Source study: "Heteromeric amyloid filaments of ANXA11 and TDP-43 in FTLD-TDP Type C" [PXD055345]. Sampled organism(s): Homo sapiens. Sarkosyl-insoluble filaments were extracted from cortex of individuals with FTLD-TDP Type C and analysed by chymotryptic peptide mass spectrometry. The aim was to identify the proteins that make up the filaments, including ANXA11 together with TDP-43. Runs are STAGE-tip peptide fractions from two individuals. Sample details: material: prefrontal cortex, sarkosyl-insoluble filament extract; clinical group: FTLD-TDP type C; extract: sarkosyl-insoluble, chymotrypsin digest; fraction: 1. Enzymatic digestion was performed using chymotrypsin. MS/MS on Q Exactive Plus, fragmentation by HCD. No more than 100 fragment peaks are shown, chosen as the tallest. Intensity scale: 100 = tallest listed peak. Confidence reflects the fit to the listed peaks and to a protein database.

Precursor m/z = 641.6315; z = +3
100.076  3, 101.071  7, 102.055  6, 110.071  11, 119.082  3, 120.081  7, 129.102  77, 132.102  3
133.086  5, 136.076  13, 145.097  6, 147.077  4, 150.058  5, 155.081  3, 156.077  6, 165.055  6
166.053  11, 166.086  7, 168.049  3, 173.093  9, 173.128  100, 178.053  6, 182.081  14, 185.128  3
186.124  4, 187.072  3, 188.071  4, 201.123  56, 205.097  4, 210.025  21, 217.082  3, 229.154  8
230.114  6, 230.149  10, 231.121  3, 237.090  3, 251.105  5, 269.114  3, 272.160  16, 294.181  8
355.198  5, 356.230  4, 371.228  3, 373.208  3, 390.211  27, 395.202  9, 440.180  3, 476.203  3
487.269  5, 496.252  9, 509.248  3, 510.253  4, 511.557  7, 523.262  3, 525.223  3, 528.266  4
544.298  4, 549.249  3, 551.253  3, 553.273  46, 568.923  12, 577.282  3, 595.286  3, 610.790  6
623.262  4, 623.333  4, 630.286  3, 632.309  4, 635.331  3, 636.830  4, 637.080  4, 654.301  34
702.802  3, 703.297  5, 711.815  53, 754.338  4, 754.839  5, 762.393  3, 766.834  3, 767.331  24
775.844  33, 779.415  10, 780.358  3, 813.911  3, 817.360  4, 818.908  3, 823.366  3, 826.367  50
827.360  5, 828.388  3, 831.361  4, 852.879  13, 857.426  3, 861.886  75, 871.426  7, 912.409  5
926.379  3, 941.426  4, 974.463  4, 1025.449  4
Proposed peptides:
1. SLATQDSDNPDLRDRGY: 0.99
Mods: none
Elemental formula: C78H123N25O32
Monoisotopic mass: 1921.8766 Da
Error: -2.0 ppm
Residues whose order the peaks leave open: S1-L2, P10-D11, L12-D14, R15-G16
Matched peaks:
imm. Q: 101.071
imm. Y: 136.076
int AT-CO: 145.097
int AT-H2O: 155.081
int AT: 173.093
a2: 173.128
y1: 182.081
int LA: 185.128
b2: 201.123
int TQ: 230.114
b3: 272.160
b4-H2O: 355.198
b4: 373.208
y6²⁺: 390.211
y3: 395.202
y8²⁺: 496.252
y9²⁺: 553.273
y10²⁺: 610.790
y11²⁺: 654.301
y12-NH3²⁺: 703.297
y12²⁺: 711.815
y6-NH3: 762.393
y13-H2O²⁺: 766.834
y13-NH3²⁺: 767.331
y13²⁺: 775.844
y6: 779.415
y14-H2O²⁺: 817.360
y14²⁺: 826.367
y15-H2O²⁺: 852.879
y15²⁺: 861.886
y8-NH3: 974.463